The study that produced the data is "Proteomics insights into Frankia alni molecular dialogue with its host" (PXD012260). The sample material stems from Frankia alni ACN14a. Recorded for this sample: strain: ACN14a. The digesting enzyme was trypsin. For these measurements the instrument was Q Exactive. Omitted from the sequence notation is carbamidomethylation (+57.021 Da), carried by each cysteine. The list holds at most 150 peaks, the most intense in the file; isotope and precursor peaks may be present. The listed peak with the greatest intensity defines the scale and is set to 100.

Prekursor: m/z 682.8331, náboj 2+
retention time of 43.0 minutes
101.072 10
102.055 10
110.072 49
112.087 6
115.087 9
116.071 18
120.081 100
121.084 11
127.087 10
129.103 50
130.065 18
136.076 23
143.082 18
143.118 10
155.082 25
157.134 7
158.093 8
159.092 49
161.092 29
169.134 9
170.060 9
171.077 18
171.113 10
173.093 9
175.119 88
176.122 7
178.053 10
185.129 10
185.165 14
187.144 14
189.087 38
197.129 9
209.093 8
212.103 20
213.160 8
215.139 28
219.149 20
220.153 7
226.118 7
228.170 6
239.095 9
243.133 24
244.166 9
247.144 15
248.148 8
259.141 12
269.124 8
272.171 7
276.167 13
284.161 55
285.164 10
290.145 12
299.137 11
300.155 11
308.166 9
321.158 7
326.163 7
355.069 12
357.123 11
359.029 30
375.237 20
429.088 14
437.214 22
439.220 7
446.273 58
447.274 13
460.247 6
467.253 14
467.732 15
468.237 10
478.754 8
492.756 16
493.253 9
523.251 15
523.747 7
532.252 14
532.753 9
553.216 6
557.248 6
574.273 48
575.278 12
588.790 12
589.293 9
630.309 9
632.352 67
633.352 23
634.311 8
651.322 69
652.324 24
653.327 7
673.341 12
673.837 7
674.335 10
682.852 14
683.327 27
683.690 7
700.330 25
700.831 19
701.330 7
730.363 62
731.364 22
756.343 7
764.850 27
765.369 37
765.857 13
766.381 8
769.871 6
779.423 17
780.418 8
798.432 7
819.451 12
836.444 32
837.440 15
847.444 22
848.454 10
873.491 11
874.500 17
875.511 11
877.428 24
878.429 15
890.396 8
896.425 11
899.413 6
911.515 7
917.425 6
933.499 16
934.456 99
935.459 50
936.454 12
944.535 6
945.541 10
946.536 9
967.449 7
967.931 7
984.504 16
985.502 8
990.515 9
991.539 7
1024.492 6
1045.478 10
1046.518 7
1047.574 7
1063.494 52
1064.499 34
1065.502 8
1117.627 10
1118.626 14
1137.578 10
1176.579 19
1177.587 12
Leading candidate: STLEGFGVHFDR (confident, 99%)
Modified residues: none
Chemical formula: C61H89N17O19
Bonds covered: 10 of 11
From protein: Arginine--tRNA ligase (argS, Q0RD93)
Taxon: Frankia alni
Neutral mass: 1363.652 Da
Ions assigned:
Imm-E	102.055
Imm-H	110.072
Imm-R-17	112.087
Imm-F	120.081
Imm-F+i	121.084
y1-17	158.093
a2	161.092
b2-18	171.077
y1	175.119
y1+i	176.122
b2	189.087
b3-18	284.161
b3-18+i	285.164
y2	290.145
internal-LEG	300.155
y3	437.214
y7^2	439.220
y8^2	467.732
y8^2+i	468.237
y9-18^2	523.251
y9^2	532.252
y9^2+i	532.753
y4-17	557.248
y4	574.273
y4+i	575.278
y10^2	588.790
y10^2+i	589.293
y11-18^2	630.309
y5	673.341
y6	730.363
y6+i	731.364
y7	877.428
y7+i	878.429
y8-17	917.425
y8	934.456
y8+i	935.459
y8+2i	936.454
y9-18	1045.478
y9	1063.494
y9+i	1064.499
y9+2i	1065.502
y10	1176.579
y10+i	1177.587